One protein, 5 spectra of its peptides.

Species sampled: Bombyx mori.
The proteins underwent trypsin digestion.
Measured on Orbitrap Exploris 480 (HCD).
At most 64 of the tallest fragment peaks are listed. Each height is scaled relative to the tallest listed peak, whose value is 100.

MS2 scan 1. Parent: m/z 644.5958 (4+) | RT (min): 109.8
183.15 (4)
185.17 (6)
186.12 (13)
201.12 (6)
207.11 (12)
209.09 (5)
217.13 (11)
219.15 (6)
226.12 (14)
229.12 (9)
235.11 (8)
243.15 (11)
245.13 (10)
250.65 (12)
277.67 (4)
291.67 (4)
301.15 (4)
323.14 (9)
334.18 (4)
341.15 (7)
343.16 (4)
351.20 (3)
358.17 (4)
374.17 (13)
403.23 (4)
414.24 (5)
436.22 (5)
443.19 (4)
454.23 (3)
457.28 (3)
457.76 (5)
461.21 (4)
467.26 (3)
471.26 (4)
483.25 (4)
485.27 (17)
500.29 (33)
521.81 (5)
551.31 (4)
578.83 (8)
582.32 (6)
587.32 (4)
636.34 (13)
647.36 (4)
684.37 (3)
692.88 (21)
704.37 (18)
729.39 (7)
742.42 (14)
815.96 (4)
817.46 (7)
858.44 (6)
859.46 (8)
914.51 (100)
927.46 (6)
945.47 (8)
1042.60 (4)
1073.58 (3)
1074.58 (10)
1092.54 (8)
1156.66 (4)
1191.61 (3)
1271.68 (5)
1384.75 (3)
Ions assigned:
mz,ion
186.12,b(2)
201.12,int. DL-CO
207.11,int. SF-CO
217.13,int. PF-CO
229.12,int. DL
235.11,int. SF
243.15,int. NK
245.13,int. PF
250.65,y(4)++
291.67,b(6)++
301.15,b(3)
334.18,int. SFV
343.16,int. LDN
358.17,int. DNK
374.17,int. PFE
403.23,y(3)
414.24,b(4)
457.28,a(5)
457.76,y(8)++
461.21,int. PFES
467.26,b(5)-H2O
471.26,int. LDNK
483.25,y(4)-NH3
485.27,b(5)
500.29,y(4)
521.81,y(9)++
578.83,y(10)++
582.32,b(6)
636.34,y(11)++
647.36,y(5)
684.37,y(12)-NH3++
692.88,y(12)++
704.37,y(6)
729.39,b(7)
742.42,y(13)++
815.96,y(14)++
817.46,y(7)
858.44,b(8)
859.46,y(15)++
914.51,y(8)
927.46,b(9)-H2O
945.47,b(9)
1042.60,y(9)
1092.54,b(10)
1156.66,y(10)
1191.61,b(11)
1271.68,y(11)
1384.75,y(12)
Interpretation: GKDLAPFESFVLDNKPLGFPLDR
Match confidence: 99%

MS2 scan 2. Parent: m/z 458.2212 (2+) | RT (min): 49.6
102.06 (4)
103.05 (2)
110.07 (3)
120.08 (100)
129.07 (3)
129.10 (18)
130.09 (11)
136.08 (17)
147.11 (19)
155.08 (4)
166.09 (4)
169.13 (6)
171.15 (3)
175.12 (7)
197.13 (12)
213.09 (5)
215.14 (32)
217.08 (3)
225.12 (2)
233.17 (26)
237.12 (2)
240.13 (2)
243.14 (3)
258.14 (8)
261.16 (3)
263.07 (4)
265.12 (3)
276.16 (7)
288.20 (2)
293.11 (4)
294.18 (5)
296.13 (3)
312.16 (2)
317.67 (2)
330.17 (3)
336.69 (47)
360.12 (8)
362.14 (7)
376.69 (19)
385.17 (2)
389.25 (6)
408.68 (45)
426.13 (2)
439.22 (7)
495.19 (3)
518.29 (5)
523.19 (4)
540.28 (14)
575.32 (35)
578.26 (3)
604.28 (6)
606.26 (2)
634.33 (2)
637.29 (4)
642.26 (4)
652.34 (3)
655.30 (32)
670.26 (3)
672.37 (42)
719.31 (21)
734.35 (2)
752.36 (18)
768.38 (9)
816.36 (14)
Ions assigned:
mz,ion
120.08,F immonium
129.10,y(1)-H2O
130.09,y(1)-NH3
136.08,Y immonium
147.11,y(1)
169.13,a(2)
197.13,b(2)
294.18,y(2)
312.16,b(3)
360.12,int. PN[+0.9840]M[+15.9949]
376.69,y(6)-CH4SO++
408.68,y(6)++
426.13,int. N[+0.9840]M[+15.9949]Y
604.28,y(4)
670.26,int. PN[+0.9840]M[+15.9949]YF
719.31,y(5)
752.36,y(6)-CH4SO
816.36,y(6)
Interpretation: VPN[+0.9840]M[+15.9949]YFK
Match confidence: 90%

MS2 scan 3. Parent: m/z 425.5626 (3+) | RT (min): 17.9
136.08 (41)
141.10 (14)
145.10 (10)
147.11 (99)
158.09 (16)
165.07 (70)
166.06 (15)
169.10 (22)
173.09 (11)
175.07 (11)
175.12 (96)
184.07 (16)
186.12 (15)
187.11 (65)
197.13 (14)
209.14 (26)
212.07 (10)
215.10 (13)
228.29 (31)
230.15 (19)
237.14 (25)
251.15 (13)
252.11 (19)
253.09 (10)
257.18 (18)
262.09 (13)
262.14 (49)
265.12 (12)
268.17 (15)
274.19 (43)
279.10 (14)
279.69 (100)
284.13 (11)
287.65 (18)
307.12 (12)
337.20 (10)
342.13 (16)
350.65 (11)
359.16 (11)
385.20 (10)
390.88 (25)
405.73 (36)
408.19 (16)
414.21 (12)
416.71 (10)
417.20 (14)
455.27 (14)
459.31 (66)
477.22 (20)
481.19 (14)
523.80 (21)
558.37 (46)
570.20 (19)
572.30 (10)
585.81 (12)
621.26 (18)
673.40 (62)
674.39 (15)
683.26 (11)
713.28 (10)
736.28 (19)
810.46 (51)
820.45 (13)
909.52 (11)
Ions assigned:
mz,ion
158.09,y(1)-NH3
175.12,y(1)
212.07,b(2)-NH3
230.15,y(3)++
274.19,y(2)
279.69,y(4)++
337.20,y(5)++
350.65,b(6)-NH3++
359.16,b(6)++
405.73,y(6)++
455.27,y(7)++
459.31,y(3)
523.80,y(8)++
558.37,y(4)
572.30,y(9)-NH3++
673.40,y(5)
810.46,y(6)
909.52,y(7)
Interpretation: NNHVHDVK[+57.0215]VR
Match confidence: 90%

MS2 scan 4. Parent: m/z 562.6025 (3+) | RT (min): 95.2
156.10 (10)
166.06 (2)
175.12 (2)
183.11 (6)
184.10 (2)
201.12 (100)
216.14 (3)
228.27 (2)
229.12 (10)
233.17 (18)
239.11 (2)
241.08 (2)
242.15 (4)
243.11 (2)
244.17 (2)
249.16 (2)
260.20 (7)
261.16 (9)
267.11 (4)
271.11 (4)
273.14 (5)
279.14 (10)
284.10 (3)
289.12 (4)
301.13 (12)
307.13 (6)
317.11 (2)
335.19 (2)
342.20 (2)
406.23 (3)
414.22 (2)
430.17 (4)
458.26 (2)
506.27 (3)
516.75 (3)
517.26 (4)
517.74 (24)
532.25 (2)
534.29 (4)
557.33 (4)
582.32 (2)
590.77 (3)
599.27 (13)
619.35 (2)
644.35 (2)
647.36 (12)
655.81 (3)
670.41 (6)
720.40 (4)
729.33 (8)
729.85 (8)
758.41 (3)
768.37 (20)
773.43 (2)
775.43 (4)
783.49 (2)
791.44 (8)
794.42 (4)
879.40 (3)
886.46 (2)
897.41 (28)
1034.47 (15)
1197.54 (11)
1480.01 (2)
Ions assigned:
mz,ion
201.12,a(2)
229.12,b(2)
233.17,int. IF-CO
239.11,int. HE-CO
261.16,int. IF
267.11,int. HE
273.14,int. YH-CO
279.14,y(2)
301.13,int. YH
414.22,int. IYH
430.17,int. YHE
517.74,y(8)++
599.27,y(9)++
655.81,y(10)++
768.37,y(6)
879.40,y(7)-H2O
897.41,y(7)
1034.47,y(8)
1197.54,y(9)
Interpretation: DIFIYHEGERFPY
Match confidence: 99%

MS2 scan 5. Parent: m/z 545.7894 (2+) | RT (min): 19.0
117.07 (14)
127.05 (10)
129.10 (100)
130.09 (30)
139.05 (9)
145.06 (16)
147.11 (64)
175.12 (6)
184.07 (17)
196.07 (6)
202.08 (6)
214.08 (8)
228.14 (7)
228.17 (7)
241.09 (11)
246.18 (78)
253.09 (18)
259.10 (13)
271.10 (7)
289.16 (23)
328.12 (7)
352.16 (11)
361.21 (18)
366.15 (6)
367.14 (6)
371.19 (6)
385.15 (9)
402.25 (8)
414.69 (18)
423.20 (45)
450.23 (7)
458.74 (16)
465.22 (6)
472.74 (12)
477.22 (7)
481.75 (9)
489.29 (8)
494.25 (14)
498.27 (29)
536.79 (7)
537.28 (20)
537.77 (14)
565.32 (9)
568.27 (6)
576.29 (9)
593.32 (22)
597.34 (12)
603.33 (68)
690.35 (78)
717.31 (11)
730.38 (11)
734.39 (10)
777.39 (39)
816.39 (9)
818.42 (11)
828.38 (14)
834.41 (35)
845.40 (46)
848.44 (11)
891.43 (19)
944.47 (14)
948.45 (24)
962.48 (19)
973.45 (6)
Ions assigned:
mz,ion
129.10,y(1)-H2O
130.09,y(1)-NH3
147.11,y(1)
228.17,y(2)-H2O
246.18,y(2)
253.09,int. HD
352.16,int. VHD
361.21,y(3)
414.69,b(7)-NH3++
423.20,b(7)++
465.22,int. NNHV
472.74,b(8)++
477.22,b(4)-NH3
481.75,y(8)++
494.25,b(4)
498.27,y(4)
536.79,precursor-H2O++
537.28,precursor-NH3++
565.32,a(5)
576.29,b(5)-NH3
593.32,b(5)
597.34,y(5)
730.38,b(6)
734.39,y(6)
828.38,b(7)-NH3
845.40,b(7)
848.44,y(7)
944.47,b(8)
962.48,y(8)
Interpretation: KNNHVHDVK
Match confidence: 99%

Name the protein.
Arylphorin (733005, Q1HPP4).

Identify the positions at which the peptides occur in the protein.
KNNHVHDVK (491-499), NNHVHDVKVR (492-501), GKDLAPFESFVLDNKPLGFPLDR (636-658), VPNMYFK (667-673), DIFIYHEGERFPY (674-686).

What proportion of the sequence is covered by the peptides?
Sequence coverage: 54/703 residues, 8%.